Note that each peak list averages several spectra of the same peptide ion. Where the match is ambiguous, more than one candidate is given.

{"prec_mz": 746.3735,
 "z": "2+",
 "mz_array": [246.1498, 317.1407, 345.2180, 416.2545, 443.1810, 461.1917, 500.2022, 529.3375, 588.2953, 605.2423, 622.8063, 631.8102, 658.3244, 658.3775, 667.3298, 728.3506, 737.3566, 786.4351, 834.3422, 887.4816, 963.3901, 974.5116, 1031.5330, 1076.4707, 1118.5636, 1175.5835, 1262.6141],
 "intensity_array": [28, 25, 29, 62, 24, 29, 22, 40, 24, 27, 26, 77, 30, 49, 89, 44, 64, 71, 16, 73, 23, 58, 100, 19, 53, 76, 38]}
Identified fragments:
* 246.15 = y2
* 345.22 = y3
* 416.25 = y4
* 529.34 = y5
* 658.38 = y6
* 786.44 = y7
* 887.48 = y8
* 974.51 = y9
* 1031.53 = y10
* 1118.56 = y11
* 1175.58 = y12
* 588.30 = y12^2+
* 1262.61 = y13
* 631.81 = y13^2+
* 667.33 = y14^2+
* 317.14 = b4
* 461.19 = b6
* 605.24 = b8
* 834.34 = b10
* 963.39 = b11
* 1076.47 = b12
* 622.81 = y13-H2O^2+
* 658.32 = y14-H2O^2+
* 443.18 = b6-H2O
* 500.20 = b7-H2O
* 737.36 = precursor-H2O^2+
Leading candidate: SAASGSGSTQEIAVAR
How sure: confident, 99%
Not ruled out: none
Molecular formula: C59H102N20O25 | Backbone bonds with an ion: 13 of 15 | Order taken from the database: S1-A2, A15-R16

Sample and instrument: Species sampled: Zea mays. Fragmentation type: CID.